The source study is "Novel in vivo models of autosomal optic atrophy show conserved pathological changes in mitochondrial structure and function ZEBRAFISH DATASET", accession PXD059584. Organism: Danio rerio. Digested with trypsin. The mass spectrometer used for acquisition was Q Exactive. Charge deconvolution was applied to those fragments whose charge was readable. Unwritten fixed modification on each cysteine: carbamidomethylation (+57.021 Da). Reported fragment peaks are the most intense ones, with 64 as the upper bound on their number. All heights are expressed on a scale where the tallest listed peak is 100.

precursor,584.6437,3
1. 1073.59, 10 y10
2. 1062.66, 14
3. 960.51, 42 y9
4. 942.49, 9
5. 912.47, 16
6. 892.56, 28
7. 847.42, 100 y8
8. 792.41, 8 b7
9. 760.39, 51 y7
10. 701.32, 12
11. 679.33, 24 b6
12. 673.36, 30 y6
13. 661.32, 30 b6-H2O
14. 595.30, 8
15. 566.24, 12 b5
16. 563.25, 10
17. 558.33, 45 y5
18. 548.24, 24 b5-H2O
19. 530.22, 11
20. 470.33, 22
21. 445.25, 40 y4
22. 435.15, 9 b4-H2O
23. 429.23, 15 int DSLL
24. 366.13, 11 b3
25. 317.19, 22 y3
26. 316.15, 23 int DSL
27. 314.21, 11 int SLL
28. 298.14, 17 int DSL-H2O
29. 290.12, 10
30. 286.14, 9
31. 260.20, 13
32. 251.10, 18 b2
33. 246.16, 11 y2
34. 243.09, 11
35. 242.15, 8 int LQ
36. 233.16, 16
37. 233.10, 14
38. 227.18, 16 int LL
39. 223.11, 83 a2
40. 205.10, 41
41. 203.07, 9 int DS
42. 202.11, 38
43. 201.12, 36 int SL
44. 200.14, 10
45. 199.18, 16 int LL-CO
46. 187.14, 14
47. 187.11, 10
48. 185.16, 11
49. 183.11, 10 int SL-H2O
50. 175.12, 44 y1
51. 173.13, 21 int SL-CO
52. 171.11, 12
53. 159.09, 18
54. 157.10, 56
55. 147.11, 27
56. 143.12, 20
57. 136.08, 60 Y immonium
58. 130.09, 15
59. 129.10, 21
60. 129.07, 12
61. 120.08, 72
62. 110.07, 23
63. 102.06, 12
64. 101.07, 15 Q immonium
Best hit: SYDSLLILSSDLQAAR
Assignment confidence: high
Lower-ranked matches: none in contention
Modified residues: none; Error: -0.5 ppm; Protein: Claudin (cldni, Q90XR6); Position in protein: 66-81; Precursor neutral mass: 1750.909 Da; Stretches of unproven order: S1-Y2, S4-L5